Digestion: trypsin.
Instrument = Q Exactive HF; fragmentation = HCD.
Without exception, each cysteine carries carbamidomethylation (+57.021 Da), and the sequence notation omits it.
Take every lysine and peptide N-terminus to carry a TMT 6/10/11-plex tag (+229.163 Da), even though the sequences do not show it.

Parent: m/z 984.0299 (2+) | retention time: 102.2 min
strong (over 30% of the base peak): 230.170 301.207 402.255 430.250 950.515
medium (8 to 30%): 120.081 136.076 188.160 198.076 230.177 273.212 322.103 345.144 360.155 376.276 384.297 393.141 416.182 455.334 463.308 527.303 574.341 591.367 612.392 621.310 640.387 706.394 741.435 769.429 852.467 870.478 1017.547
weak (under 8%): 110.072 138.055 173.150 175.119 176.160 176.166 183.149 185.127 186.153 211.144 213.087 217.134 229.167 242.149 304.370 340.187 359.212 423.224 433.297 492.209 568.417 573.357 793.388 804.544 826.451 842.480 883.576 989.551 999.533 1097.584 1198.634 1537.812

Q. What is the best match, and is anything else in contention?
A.
1. AEPLETFPFDQSK (0.99)

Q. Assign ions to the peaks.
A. {"y1+": 376.276, "y2+": 463.308, "y3+": 591.367, "y4+": 706.394, "y6+": 950.515, "y7+": 1097.584, "y8+": 1198.634, "y11+": 1537.812, "b1+": 301.207, "b2+": 430.250, "b3+": 527.303, "b4+": 640.387, "b5+": 769.429, "b6+": 870.478, "b7+": 1017.547, "y3-H2O+": 573.357, "y3-NH3+": 574.341, "b6-H2O+": 852.467, "b7-H2O+": 999.533, "a1+": 273.212, "a2+": 402.255, "a4+": 612.392, "a5+": 741.435, "a6+": 842.480, "a7+": 989.551, "internal PL-CO": 183.149, "internal PL": 211.144, "internal EPL": 340.187, "internal PFD": 360.155, "imm. F": 120.081, "whole tag": 230.170}

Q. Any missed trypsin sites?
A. Missed cleavages: none.

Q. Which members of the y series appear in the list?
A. y1, y2, y3, y4, y6, y7, y8 and y11.